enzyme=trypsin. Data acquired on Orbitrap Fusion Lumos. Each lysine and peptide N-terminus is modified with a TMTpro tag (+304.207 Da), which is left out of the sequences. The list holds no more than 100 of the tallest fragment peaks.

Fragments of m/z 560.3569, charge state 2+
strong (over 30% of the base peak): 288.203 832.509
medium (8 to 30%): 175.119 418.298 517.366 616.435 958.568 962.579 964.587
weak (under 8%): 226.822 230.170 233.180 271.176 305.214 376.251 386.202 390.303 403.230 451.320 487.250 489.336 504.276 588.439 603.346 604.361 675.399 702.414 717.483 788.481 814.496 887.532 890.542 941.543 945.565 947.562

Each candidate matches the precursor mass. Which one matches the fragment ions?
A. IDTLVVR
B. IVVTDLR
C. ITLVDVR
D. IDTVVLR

Choice B, IVVTDLR. Matched b and y ions per candidate: 3 for A, 11 for B, 3 for C and 5 for D.

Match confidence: 0.99
Peak annotations:
y1 175.119
y2-NH3 271.176
y2 288.203
cleaved tag 305.214
y3-NH3 386.202
a1 390.303
y3 403.230
b1 418.298
y4-NH3 487.250
y4 504.276
b2 517.366
a3 588.439
y5 603.346
b3 616.435
y6 702.414
b4 717.483
b5-H2O 814.496
b5 832.509